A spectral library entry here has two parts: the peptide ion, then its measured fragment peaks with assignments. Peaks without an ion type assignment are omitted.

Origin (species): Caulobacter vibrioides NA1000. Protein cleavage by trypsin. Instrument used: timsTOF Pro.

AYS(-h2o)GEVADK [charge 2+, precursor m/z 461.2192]
235.11 = 4 "b2" / 256.09 = 18 "internal S(-h2o)GE" / 262.14 = 15 "y2" / 276.13 = 4 "a3" / 286.14 = 5 "internal GEV" /
290.12 = 10 "internal YS(-h2o)G" / 315.17 = 3 "y3-H2O" / 333.18 = 49 "y3" / 355.16 = 10 "internal S(-h2o)GEV" / 361.15 = 9 "b4" /
419.16 = 15 "internal YS(-h2o)GE" / 432.25 = 46 "y4" / 472.19 = 4 "b5-H2O" / 490.19 = 12 "b5" / 561.27 = 9 "a6" /
561.29 = 23 "y5" / 589.26 = 24 "b6" / 618.31 = 13 "y6" / 660.30 = 9 "b7" / 669.32 = 7 "y7-H2O" /
687.33 = 27 "y7" / 832.38 = 7 "y8-H2O" / 833.37 = 22 "y8-NH3" / 850.39 = 100 "y8" / 921.43 = 25 "prec"
Assignment confidence: very likely, 90%

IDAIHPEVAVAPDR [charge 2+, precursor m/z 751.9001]
229.12 = 3 "b2" / 300.15 = 4 "b3" / 387.20 = 2 "y3" / 437.21 = 2 "internal DAIH" / 458.24 = 2 "y4" /
522.30 = 8 "a5" / 536.78 = 1 "y10-H2O 2+" / 550.30 = 18 "b5" / 557.30 = 1 "y5" / 602.33 = 1 "y11 2+" /
628.34 = 2 "y6" / 727.41 = 2 "y7" / 742.89 = 2 "prec-H2O 2+" / 856.45 = 1 "y8" / 953.50 = 25 "y9" /
1090.56 = 22 "y10" / 1274.69 = 9 "y12" / 1502.79 = 100 "prec"
Assignment confidence: near certain, 99%

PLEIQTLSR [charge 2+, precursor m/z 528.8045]
312.19 = 7 "a3" / 340.18 = 16 "b3" / 356.22 = 4 "internal LEI" / 453.27 = 5 "b4" / 472.24 = 4 "internal EIQT" /
476.28 = 8 "y4" / 480.28 = 4 "y8 2+" / 520.29 = 4 "prec-NH3 2+" / 604.34 = 63 "y5" / 717.42 = 23 "y6" /
828.46 = 14 "y7-H2O" / 829.44 = 4 "y7-NH3" / 846.47 = 82 "y7" / 959.55 = 30 "y8" / 1056.61 = 100 "prec"
Assignment confidence: near certain, 99%